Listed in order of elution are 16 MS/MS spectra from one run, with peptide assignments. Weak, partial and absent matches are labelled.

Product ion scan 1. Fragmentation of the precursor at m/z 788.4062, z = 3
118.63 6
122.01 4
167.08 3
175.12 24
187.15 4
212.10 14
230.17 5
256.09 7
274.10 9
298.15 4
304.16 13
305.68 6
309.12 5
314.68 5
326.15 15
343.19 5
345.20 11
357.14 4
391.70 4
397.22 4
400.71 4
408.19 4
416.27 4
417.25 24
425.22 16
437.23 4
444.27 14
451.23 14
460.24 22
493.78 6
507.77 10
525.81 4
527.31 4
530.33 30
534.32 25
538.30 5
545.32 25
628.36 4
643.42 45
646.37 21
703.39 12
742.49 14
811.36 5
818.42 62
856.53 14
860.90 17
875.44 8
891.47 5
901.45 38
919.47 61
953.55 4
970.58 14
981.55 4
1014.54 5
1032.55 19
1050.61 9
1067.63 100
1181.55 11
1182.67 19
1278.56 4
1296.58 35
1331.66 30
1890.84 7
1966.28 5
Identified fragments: y1 at 175.12 | y2 at 304.16 | y3 at 417.25 | y4 at 530.33 | y5 at 643.42 | y6 at 742.49 | y7 at 856.53 | y8 at 970.58 | y9 at 1067.63 | y9++ at 534.32 | y11 at 1331.66 | b1 at 345.20 | b2 at 444.27 | b3 at 545.32 | b4 at 646.37 | b5 at 703.39 | b6 at 818.42 | b7 at 919.47 | b8 at 1032.55 | b9 at 1181.55 | b10 at 1296.58 | y8-NH3 at 953.55 | y9-NH3 at 1050.61 | y9-NH3++ at 525.81 | b3-H2O at 527.31 | b4-H2O at 628.36 | b7-H2O at 901.45 | b8-H2O at 1014.54 | b10-H2O at 1278.56 | a2 at 416.27 | a7 at 891.47 | internal-PN at 212.10 | internal-TGD-H2O at 256.09 | internal-TGD at 274.10 | internal-PNN at 326.15 | internal-PNNV at 425.22 | internal-PNNVI at 538.30 | cleaved tag at 230.17
Leading candidate: [+229.1629]-DVTTGDTLC[+45.9877]DPNNVIILER
Match probability: 0.90

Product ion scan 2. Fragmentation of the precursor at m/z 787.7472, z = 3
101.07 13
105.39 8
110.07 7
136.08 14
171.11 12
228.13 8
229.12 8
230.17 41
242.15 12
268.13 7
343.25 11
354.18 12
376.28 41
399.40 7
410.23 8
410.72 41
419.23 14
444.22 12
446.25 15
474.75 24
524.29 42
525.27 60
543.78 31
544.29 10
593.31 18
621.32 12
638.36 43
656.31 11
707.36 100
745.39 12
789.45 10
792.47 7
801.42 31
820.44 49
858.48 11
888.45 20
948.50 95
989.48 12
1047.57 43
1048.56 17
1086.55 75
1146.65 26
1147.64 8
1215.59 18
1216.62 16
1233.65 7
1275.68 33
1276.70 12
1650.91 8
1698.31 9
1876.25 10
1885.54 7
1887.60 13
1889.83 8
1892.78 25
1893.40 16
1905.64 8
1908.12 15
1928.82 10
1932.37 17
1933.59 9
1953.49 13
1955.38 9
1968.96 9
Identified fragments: y1 at 376.28 | y2 at 525.27 | y3 at 638.36 | y4 at 801.42 | y5 at 888.45 | y7 at 1086.55 | y7++ at 543.78 | y8 at 1215.59 | b2 at 446.25 | b3 at 593.31 | b4 at 707.36 | b5 at 820.44 | b6 at 948.50 | b7 at 1047.57 | b8 at 1146.65 | b9 at 1275.68 | y3-NH3 at 621.32 | internal-NL at 228.13 | internal-VE at 229.12 | internal-LQ at 242.15 | immonium Q at 101.07 | immonium Y at 136.08 | cleaved tag at 230.17
Leading candidate: [+229.1629]-SEFNLQVVEPTSYLC[+45.9877]K[+229.1629]
Match probability: 0.90

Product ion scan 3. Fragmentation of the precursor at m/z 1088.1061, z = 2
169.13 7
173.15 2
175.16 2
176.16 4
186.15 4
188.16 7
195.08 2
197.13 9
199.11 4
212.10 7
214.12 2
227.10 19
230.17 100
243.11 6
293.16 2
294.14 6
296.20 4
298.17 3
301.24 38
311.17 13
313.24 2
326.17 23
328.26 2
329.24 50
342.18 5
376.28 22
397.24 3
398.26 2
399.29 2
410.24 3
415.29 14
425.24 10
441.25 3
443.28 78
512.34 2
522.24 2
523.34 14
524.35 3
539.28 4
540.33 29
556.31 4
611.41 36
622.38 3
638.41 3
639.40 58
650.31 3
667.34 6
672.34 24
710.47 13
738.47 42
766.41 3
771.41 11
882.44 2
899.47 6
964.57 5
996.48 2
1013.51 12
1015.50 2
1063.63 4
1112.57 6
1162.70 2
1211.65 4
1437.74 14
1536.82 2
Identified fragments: y1 at 376.28 | y2 at 523.34 | y3 at 672.34 | y4 at 771.41 | y5 at 899.47 | y6 at 1013.51 | y7 at 1112.57 | y8 at 1211.65 | y10 at 1437.74 | y11 at 1536.82 | b1 at 329.24 | b2 at 443.28 | b3 at 540.33 | b4 at 639.40 | b5 at 738.47 | b7 at 964.57 | b8 at 1063.63 | b9 at 1162.70 | y5-NH3 at 882.44 | y6-NH3 at 996.48 | b4-NH3 at 622.38 | a1 at 301.24 | a2 at 415.29 | a3 at 512.34 | a4 at 611.41 | a5 at 710.47 | internal-PV-CO at 169.13 | internal-PV at 197.13 | internal-PE-CO at 199.11 | internal-NP at 212.10 | internal-VN at 214.12 | internal-PE at 227.10 | internal-NQ at 243.11 | internal-PVV at 296.20 | internal-NPV at 311.17 | internal-VPE at 326.17 | internal-VNQ at 342.18 | internal-NPVV at 410.24 | internal-VVPE at 425.24 | internal-VVNQ at 441.25 | internal-PEVVN at 539.28 | internal-PEVVNQ at 667.34 | cleaved tag at 230.17
Leading candidate: [+229.1629]-VNPVVPEVVNQVC[+45.9877]FK[+229.1629]
Match probability: 0.90

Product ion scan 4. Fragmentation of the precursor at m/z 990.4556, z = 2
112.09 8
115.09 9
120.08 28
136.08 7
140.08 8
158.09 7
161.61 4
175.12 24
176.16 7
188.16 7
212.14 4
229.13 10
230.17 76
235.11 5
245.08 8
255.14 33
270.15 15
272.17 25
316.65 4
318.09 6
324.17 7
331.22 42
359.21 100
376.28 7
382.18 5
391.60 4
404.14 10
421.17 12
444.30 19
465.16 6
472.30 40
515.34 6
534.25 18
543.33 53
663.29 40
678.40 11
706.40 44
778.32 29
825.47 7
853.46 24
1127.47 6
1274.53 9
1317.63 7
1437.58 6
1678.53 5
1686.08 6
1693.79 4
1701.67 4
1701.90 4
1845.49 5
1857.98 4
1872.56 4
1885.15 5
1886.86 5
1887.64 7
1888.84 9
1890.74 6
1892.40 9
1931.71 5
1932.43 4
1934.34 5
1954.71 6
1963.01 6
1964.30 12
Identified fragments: y1 at 175.12 | y2 at 272.17 | y3 at 421.17 | y4 at 534.25 | y5 at 663.29 | y6 at 778.32 | y10 at 1274.53 | y11 at 1437.58 | b1 at 359.21 | b2 at 472.30 | b3 at 543.33 | b4 at 706.40 | b5 at 853.46 | y1-NH3 at 158.09 | y2-NH3 at 255.14 | y3-NH3 at 404.14 | a1 at 331.22 | a2 at 444.30 | a3 at 515.34 | a4 at 678.40 | a5 at 825.47 | internal-AY at 235.11 | internal-DE at 245.08 | internal-SDD at 318.09 | internal-FSDD at 465.16 | immonium R-NH3 at 112.09 | immonium F at 120.08 | immonium Y at 136.08 | cleaved tag at 230.17
Leading candidate: [+229.1629]-EIAYFFSDDEIC[+45.9877]PR
Match probability: 0.90

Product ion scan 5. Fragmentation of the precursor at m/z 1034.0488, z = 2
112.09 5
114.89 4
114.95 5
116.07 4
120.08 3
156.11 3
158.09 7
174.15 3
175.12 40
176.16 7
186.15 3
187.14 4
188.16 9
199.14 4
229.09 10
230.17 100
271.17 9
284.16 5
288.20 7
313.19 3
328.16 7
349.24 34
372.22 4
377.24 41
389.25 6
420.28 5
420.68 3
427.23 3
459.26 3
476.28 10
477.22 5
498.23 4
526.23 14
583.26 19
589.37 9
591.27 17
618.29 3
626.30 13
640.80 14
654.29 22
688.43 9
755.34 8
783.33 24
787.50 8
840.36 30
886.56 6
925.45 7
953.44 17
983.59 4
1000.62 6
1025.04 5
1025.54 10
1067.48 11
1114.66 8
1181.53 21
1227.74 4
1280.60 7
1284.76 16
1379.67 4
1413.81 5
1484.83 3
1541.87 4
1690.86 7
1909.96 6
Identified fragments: y1 at 175.12 | y2 at 288.20 | y3 at 389.25 | y4 at 476.28 | y5 at 589.37 | y6 at 688.43 | y7 at 787.50 | y8 at 886.56 | y9 at 1000.62 | y10 at 1114.66 | y11 at 1227.74 | y12 at 1284.76 | y13 at 1413.81 | y15 at 1541.87 | y16 at 1690.86 | b1 at 377.24 | b2 at 526.23 | b3 at 583.26 | b4 at 654.29 | b5 at 783.33 | b6 at 840.36 | b7 at 953.44 | b8 at 1067.48 | b9 at 1181.53 | b10 at 1280.60 | b11 at 1379.67 | y1-NH3 at 158.09 | y2-NH3 at 271.17 | y3-NH3 at 372.22 | y4-NH3 at 459.26 | y9-NH3 at 983.59 | a1 at 349.24 | a4 at 626.30 | a5 at 755.34 | a7 at 925.45 | p-H2O++ at 1025.04 | p-NH3++ at 1025.54 | internal-VV at 199.14 | internal-NN at 229.09 | internal-NVV at 313.19 | internal-NNV at 328.16 | internal-NNVV at 427.23 | immonium R-NH3 at 112.09 | immonium F at 120.08 | cleaved tag at 230.17
Leading candidate: [+229.1629]-FC[+45.9877]GAEGLNNVVVLSTLR
Match probability: 0.90

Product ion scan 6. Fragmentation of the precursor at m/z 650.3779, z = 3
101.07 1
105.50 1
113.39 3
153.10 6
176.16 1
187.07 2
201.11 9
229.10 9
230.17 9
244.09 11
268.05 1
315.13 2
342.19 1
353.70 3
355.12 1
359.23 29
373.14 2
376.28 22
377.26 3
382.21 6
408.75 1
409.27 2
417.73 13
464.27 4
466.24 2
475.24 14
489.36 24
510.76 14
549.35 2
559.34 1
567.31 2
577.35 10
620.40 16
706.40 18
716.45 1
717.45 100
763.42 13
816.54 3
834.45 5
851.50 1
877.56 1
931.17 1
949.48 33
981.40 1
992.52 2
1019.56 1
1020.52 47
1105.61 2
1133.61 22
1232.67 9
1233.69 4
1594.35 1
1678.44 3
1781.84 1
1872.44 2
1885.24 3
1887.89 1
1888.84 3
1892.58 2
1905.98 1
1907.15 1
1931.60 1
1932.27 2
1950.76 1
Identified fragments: y1 at 376.28 | y2 at 489.36 | y3 at 620.40 | y4 at 717.45 | y4++ at 359.23 | b2 at 464.27 | b3 at 577.35 | b4 at 706.40 | b5 at 763.42 | b6 at 834.45 | b7 at 949.48 | b8 at 1020.52 | b9 at 1133.61 | b10 at 1232.67 | b3-H2O at 559.34 | a3 at 549.35 | a8 at 992.52 | a9 at 1105.61 | internal-EG at 187.07 | internal-PM-CO at 201.11 | internal-PM at 229.10 | internal-GAD at 244.09 | internal-GADA at 315.13 | internal-PML at 342.19 | internal-EGAD at 373.14 | cleaved tag at 230.17
Leading candidate: (tmt)-FSLEGADALVPMLK(tmt)
Match probability: 0.90
Mods: a TMT 6/10/11-plex tag on the N-terminus and a TMT 6/10/11-plex tag on K14
Elemental formula: C84[13C]8H151N17[15N]2O24S
Bonds covered: 12 of 13
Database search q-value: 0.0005
Order not fixed by the main ion series: F1-S2

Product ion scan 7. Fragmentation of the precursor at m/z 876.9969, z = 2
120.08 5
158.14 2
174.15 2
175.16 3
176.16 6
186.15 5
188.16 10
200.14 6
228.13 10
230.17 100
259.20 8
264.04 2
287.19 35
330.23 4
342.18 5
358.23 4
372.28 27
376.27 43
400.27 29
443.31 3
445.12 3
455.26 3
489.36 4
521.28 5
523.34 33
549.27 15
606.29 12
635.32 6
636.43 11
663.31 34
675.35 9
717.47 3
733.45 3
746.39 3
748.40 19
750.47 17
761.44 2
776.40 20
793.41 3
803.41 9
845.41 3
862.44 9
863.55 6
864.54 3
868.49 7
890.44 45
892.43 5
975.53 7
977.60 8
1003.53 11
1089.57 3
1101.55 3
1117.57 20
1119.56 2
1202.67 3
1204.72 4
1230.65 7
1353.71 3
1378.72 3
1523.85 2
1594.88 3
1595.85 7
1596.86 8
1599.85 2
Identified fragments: y1 at 376.27 | y2 at 523.34 | y3 at 636.43 | y4 at 750.47 | y5 at 863.55 | y6 at 977.60 | y9 at 1204.72 | y10 at 1353.71 | b1 at 287.19 | b2 at 400.27 | b3 at 549.27 | b4 at 606.29 | b5 at 663.31 | b6 at 776.40 | b7 at 890.44 | b8 at 1003.53 | b9 at 1117.57 | b10 at 1230.65 | y4-NH3 at 733.45 | a1 at 259.20 | a2 at 372.28 | a3 at 521.28 | a5 at 635.32 | a6 at 748.40 | a7 at 862.44 | a8 at 975.53 | a9 at 1089.57 | p-NH3++ at 868.49 | internal-LN-CO at 200.14 | internal-LN at 228.13 | internal-C[+45.9877]GG at 264.04 | internal-NIN at 342.18 | internal-LNIN at 455.26 | immonium F at 120.08 | cleaved tag at 230.17
Leading candidate: [+229.1629]-GLC[+45.9877]GGLNINLFK[+229.1629]
Match probability: 0.90

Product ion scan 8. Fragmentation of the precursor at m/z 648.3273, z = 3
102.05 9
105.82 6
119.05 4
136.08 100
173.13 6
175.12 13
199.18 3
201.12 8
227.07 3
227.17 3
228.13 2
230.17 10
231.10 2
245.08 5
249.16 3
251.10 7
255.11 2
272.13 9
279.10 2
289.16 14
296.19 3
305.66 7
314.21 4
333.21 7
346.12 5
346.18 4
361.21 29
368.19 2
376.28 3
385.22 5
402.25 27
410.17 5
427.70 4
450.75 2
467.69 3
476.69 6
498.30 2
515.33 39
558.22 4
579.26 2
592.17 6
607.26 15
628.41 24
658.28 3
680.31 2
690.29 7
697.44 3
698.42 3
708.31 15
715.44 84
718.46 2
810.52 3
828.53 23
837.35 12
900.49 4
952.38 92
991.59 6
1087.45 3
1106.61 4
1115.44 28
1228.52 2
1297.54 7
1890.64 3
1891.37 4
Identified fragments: y1 at 175.12 | y2 at 289.16 | y3 at 402.25 | y4 at 515.33 | y5 at 628.41 | y6 at 715.44 | y7 at 828.53 | y8 at 991.59 | y9 at 1106.61 | b1 at 361.21 | b3 at 607.26 | b4 at 708.31 | b5 at 837.35 | b6 at 952.38 | b7 at 1115.44 | b8 at 1228.52 | y2-NH3 at 272.13 | y3-NH3 at 385.22 | y4-NH3 at 498.30 | y6-H2O at 697.44 | y6-NH3 at 698.42 | y7-H2O at 810.52 | b4-H2O at 690.29 | b9-H2O at 1297.54 | a1 at 333.21 | a3 at 579.26 | a4 at 680.31 | a7 at 1087.45 | internal-LS-CO at 173.13 | internal-LI-CO at 199.18 | internal-LS at 201.12 | internal-ED-H2O at 227.07 | internal-LI at 227.17 | internal-LN at 228.13 | internal-TE at 231.10 | internal-ED at 245.08 | internal-DY-CO at 251.10 | internal-DY at 279.10 | internal-LSL-H2O at 296.19 | internal-LSL at 314.21 | internal-TED at 346.12 | internal-PC[+45.9877]TED at 592.17 | immonium E at 102.05 | immonium Y at 136.08 | cleaved tag at 230.17
Leading candidate: [+229.1629]-MPC[+45.9877]TEDYLSLILNR
Match probability: 0.90

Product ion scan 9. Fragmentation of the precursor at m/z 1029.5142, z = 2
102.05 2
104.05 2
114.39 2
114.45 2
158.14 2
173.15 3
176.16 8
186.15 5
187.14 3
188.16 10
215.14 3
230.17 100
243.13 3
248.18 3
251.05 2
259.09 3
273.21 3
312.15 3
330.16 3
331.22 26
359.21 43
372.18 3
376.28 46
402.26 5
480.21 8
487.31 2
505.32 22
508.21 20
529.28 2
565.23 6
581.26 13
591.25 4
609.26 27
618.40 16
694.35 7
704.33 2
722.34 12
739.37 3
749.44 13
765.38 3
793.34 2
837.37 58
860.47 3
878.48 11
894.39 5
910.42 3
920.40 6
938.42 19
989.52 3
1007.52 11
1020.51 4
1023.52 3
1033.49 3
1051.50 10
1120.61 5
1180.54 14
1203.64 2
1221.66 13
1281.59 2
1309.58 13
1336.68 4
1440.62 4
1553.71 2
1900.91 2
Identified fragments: y1 at 376.28 | y2 at 505.32 | y3 at 618.40 | y4 at 749.44 | y5 at 878.48 | y6 at 1007.52 | y7 at 1120.61 | y8 at 1221.66 | y9 at 1336.68 | b1 at 359.21 | b2 at 508.21 | b3 at 609.26 | b4 at 722.34 | b5 at 837.37 | b6 at 938.42 | b7 at 1051.50 | b8 at 1180.54 | b9 at 1309.58 | b10 at 1440.62 | b11 at 1553.71 | y2-H2O at 487.31 | y5-H2O at 860.47 | y6-H2O at 989.52 | y8-H2O at 1203.64 | b3-H2O at 591.25 | b4-H2O at 704.33 | b6-H2O at 920.40 | b7-H2O at 1033.49 | a1 at 331.22 | a2 at 480.21 | a3 at 581.26 | a4 at 694.35 | a6 at 910.42 | a9 at 1281.59 | p-H2O++ at 1020.51 | internal-TL-CO at 187.14 | internal-TL at 215.14 | internal-LE at 243.13 | internal-C[+45.9877]T at 251.05 | internal-EE at 259.09 | internal-TLD-H2O at 312.15 | internal-TLD at 330.16 | internal-LEE at 372.18 | immonium E at 102.05 | immonium M at 104.05 | cleaved tag at 230.17
Leading candidate: [+229.1629]-EC[+45.9877]TLDTLEEMLEK[+229.1629]
Match probability: 0.90

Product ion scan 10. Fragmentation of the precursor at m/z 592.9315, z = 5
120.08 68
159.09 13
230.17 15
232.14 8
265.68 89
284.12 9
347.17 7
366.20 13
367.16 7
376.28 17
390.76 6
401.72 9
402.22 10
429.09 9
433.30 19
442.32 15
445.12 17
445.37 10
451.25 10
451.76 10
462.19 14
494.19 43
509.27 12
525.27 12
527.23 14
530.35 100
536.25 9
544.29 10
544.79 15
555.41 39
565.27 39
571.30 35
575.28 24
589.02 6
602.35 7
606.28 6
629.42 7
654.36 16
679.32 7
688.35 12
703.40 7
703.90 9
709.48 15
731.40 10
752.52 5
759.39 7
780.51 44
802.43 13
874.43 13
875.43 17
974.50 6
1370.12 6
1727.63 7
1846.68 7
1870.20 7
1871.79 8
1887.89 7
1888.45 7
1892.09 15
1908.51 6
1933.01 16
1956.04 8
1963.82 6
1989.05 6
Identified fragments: y1 at 376.28 | y2 at 433.30 | y3 at 530.35 | y3++ at 265.68 | y4 at 629.42 | y10++ at 654.36 | b2 at 442.32 | b3 at 555.41 | b5 at 709.48 | b6 at 780.51 | a6 at 752.52 | internal-PDWQ at 527.23 | immonium F at 120.08 | immonium W at 159.09 | cleaved tag at 230.17
Leading candidate: (tmt)-VLLPGAPDWQVFTPGETFFVPGK(tmt)
Match probability: 0.90
Mods: a TMT 6/10/11-plex tag on the N-terminus and a TMT 6/10/11-plex tag on K23
Elemental formula: C138[13C]8H216N28[15N]2O35
Bonds covered: 9 of 22
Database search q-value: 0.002
Order not fixed by the main ion series: V1-L2, P4-G5, P7-T13, P14-F19

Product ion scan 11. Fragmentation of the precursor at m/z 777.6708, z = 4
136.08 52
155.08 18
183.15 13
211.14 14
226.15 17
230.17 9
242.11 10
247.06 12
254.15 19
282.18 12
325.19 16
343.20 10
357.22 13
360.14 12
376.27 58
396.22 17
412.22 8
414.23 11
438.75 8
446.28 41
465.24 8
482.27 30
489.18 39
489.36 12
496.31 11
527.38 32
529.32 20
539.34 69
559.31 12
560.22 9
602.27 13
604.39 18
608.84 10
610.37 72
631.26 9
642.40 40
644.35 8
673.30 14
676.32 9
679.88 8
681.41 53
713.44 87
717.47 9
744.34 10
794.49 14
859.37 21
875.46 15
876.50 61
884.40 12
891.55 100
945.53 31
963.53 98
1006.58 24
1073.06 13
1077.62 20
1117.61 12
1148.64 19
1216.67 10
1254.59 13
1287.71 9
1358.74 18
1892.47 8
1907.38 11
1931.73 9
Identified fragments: y1 at 376.27 | y2 at 539.34 | y3 at 610.37 | y4 at 681.41 | y5 at 794.49 | y6 at 891.55 | y6++ at 446.28 | y7 at 1006.58 | y8 at 1077.62 | y9 at 1148.64 | y14++ at 875.46 | y19++ at 1073.06 | b3 at 529.32 | b4 at 642.40 | b5 at 713.44 | b6 at 876.50 | b7 at 963.53 | b9 at 1117.61 | b10 at 1216.67 | b11 at 1287.71 | b12 at 1358.74 | b7-H2O at 945.53 | internal-PG at 155.08 | internal-PL-CO at 183.15 | internal-PL at 211.14 | internal-SPG at 242.11 | internal-PC[+45.9877] at 247.06 | internal-PGV at 254.15 | internal-PLA at 282.18 | internal-PGVA at 325.19 | internal-PC[+45.9877]L at 360.14 | internal-PGVAA at 396.22 | internal-PC[+45.9877]LE at 489.18 | internal-PC[+45.9877]LEI at 602.27 | internal-PC[+45.9877]LEIA at 673.30 | immonium Y at 136.08 | cleaved tag at 230.17
Leading candidate: [+229.1629]-DLALAYSPGVAAPC[+45.9877]LEIAADPLAAYK[+229.1629]
Match probability: 0.90

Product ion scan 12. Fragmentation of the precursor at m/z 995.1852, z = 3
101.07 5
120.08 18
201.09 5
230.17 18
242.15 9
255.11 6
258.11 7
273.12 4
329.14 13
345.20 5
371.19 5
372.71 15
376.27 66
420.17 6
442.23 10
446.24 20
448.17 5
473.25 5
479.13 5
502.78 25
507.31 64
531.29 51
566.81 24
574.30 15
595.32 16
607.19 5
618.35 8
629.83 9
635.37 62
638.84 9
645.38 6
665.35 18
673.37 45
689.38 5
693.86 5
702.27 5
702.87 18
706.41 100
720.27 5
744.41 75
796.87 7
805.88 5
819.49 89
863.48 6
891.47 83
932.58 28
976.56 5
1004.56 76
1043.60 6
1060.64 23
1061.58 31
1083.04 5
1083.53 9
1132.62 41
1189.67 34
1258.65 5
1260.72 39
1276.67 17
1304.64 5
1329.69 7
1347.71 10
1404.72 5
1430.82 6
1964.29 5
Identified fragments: y1 at 376.27 | y2 at 507.31 | y3 at 635.37 | y4 at 706.41 | y5 at 819.49 | y6 at 932.58 | y7 at 1060.64 | y9 at 1260.72 | y11 at 1430.82 | b1 at 345.20 | b2 at 473.25 | b3 at 574.30 | b4 at 673.37 | b5 at 744.41 | b6 at 891.47 | b7 at 1004.56 | b8 at 1061.58 | b9 at 1132.62 | b11 at 1276.67 | b12 at 1347.71 | b13 at 1404.72 | y3-NH3 at 618.35 | y4-NH3 at 689.38 | y7-NH3 at 1043.60 | b11-H2O at 1258.65 | b12-H2O at 1329.69 | a4 at 645.38 | a6 at 863.48 | a7 at 976.56 | internal-AE at 201.09 | internal-QI at 242.15 | internal-EQ at 258.11 | internal-GAGS at 273.12 | internal-AEQ at 329.14 | internal-EQI at 371.19 | internal-IAEQ at 442.23 | immonium Q at 101.07 | immonium F at 120.08 | cleaved tag at 230.17
Leading candidate: [+229.1629]-DQTVAFLGAGSAGC[+45.9877]GIAEQIIAQMK[+229.1629]
Match probability: 0.90

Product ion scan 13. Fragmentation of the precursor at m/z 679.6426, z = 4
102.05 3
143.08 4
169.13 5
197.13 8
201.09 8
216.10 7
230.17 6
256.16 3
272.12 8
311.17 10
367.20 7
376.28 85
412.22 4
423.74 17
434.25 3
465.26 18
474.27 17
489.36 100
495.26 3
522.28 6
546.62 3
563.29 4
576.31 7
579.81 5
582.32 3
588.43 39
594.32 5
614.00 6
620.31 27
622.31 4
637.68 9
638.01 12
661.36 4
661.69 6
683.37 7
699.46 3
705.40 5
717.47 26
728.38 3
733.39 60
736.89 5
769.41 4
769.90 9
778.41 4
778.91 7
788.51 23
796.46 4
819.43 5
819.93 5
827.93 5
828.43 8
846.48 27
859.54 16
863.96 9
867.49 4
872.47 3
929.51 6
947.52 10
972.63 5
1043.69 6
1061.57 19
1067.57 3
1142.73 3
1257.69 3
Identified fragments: y1 at 376.28 | y2 at 489.36 | y3 at 588.43 | y4 at 717.47 | y5 at 788.51 | y6 at 859.54 | y7 at 972.63 | y9 at 1142.73 | b3 at 563.29 | b4 at 620.31 | b5 at 733.39 | b6 at 846.48 | b7 at 947.52 | b8 at 1061.57 | b10 at 1257.69 | y4-H2O at 699.46 | b7-H2O at 929.51 | a5 at 705.40 | internal-AA at 143.08 | internal-PV-CO at 169.13 | internal-PV at 197.13 | internal-AE at 201.09 | internal-TN at 216.10 | internal-AIA at 256.16 | internal-AAE at 272.12 | internal-NPV at 311.17 | internal-TNPV at 412.22 | immonium E at 102.05 | cleaved tag at 230.17
Leading candidate: [+229.1629]-AC[+45.9877]IGIITNPVNTTVAIAAEVLK[+229.1629]
Match probability: 0.90

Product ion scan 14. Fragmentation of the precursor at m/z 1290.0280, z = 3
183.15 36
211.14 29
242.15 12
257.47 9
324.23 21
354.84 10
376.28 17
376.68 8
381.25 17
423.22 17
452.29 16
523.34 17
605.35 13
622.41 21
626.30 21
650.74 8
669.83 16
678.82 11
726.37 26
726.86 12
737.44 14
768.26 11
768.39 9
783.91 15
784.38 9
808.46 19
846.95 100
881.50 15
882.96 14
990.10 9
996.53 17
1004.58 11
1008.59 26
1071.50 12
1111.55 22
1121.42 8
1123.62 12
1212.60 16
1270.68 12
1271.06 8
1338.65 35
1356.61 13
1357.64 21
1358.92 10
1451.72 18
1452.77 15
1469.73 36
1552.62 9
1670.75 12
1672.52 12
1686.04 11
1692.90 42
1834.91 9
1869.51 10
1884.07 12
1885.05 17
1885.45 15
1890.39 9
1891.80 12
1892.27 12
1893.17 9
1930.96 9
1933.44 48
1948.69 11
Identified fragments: y1 at 376.28 | y2 at 523.34 | y3 at 622.41 | y4 at 737.44 | y5 at 808.46 | y7 at 1008.59 | y8 at 1123.62 | y9 at 1270.68 | y13 at 1692.90 | y13++ at 846.95 | b3 at 605.35 | b5 at 881.50 | b6 at 996.53 | b7 at 1111.55 | b8 at 1212.60 | b11 at 1469.73 | b10-H2O at 1338.65 | b11-H2O at 1451.72 | internal-LP-CO at 183.15 | internal-LP at 211.14 | internal-LGA at 242.15 | internal-LPI at 324.23 | internal-PILG at 381.25 | internal-PILGA at 452.29
Leading candidate: (tmt)-LFDYLDDTGSLPILGAIAAPPIDFDSLADVFK(tmt)
Match probability: 0.90
Mods: a TMT 6/10/11-plex tag on the N-terminus and a TMT 6/10/11-plex tag on K32
Elemental formula: C176[13C]8H281N35[15N]2O53
Bonds covered: 15 of 31
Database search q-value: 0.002
Order not fixed by the main ion series: L1-D3, Y4-L5, G9-L11, P12-A19, P20-D23, S26-L27

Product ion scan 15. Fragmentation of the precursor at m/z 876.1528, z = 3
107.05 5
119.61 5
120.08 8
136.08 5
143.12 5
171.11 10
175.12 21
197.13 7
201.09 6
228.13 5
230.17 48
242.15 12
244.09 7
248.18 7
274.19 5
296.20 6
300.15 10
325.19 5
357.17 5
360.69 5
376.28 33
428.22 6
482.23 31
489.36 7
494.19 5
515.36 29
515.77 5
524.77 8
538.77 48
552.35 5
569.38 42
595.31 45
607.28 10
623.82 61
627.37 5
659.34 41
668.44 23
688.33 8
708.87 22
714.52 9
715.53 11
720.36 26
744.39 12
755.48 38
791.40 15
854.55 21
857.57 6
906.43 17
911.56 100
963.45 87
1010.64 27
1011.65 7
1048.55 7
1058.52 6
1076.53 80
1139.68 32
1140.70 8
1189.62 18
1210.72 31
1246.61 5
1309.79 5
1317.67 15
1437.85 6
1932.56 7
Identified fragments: y1 at 175.12 | y2 at 274.19 | y5 at 569.38 | y6 at 668.44 | y7 at 755.48 | y8 at 854.55 | y9 at 911.56 | y10 at 1010.64 | y11 at 1139.68 | y12 at 1210.72 | y13 at 1309.79 | y15 at 1437.85 | b2 at 494.19 | b3 at 607.28 | b4 at 720.36 | b5 at 791.40 | b6 at 906.43 | b7 at 963.45 | b8 at 1076.53 | b9 at 1189.62 | b11 at 1317.67 | y5-NH3 at 552.35 | b8-H2O at 1058.52 | internal-GI-CO at 143.12 | internal-GI at 171.11 | internal-VP at 197.13 | internal-AE at 201.09 | internal-GAV at 228.13 | internal-IGA at 242.15 | internal-ADG at 244.09 | internal-VPV at 296.20 | internal-IAD at 300.15 | internal-IADG at 357.17 | cleaved tag at 230.17
Leading candidate: [+229.1629]-C[+45.9877]DLIADGIIGAVAEVGVSVPVVVR
Match probability: 0.90

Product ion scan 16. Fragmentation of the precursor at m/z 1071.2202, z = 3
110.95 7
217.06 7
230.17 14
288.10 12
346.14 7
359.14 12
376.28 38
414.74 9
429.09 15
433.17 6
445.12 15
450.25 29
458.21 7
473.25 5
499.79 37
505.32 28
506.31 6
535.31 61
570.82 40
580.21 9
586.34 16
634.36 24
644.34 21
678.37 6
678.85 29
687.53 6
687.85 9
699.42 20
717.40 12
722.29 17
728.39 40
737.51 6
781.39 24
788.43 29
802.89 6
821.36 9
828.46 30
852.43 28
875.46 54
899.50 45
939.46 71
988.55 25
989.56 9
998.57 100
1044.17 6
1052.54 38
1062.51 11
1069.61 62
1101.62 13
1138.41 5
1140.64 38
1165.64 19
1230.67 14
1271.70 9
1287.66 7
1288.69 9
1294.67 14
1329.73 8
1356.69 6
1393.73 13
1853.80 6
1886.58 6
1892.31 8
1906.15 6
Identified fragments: y1 at 376.28 | y2 at 505.32 | y3 at 634.36 | y4 at 781.39 | y5 at 852.43 | y6 at 939.46 | y7 at 1052.54 | y8 at 1165.64 | y9 at 1294.67 | y10 at 1393.73 | b2 at 473.25 | b3 at 586.34 | b4 at 699.42 | b5 at 828.46 | b6 at 899.50 | b7 at 998.57 | b8 at 1069.61 | b9 at 1140.64 | y4-CH4SO at 717.40 | y5-CH4SO at 788.43 | y6-CH4SO at 875.46 | y7-CH4SO at 988.55 | y9-CH4SO at 1230.67 | b11-H2O at 1356.69 | internal-VMD at 346.14 | internal-SVMD at 433.17 | cleaved tag at 230.17
Leading candidate: (tmt)-DQILEAVAAM(ox)SVMDVVELISAM(ox)EEK(tmt)
Match probability: 0.75
Other candidates: (tmt)-DQIIEAVAAM(ox)SVMDVVELISAM(ox)EEK(tmt) (prob. 0.10); (tmt)-DQILEAVAAMSVM(ox)DVVELISAM(ox)EEK(tmt) (prob. 0.05)

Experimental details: Protein cleavage by trypsin. Precursor fragmentation: HCD.